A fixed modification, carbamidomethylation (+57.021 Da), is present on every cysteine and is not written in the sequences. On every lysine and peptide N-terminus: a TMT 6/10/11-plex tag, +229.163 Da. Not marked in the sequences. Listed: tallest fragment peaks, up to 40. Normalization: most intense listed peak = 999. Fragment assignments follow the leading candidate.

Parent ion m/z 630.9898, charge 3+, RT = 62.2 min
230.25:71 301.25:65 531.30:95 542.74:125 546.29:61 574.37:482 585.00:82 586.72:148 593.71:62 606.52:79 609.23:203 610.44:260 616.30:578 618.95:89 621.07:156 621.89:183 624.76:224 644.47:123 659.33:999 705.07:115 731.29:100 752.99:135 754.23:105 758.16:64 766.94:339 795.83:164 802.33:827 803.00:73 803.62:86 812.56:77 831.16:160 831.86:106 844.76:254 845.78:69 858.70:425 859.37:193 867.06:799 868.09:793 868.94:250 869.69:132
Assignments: -
Proposed peptide: no reliable match
Precursor neutral mass: 1889.948 Da

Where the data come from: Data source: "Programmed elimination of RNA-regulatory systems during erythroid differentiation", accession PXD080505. Species listed for the study: Homo sapiens and Mus musculus. Proteins were proteolysed with trypsin. Fragmentation technique: CID. Fragment m/z values are accurate only to about 0.5.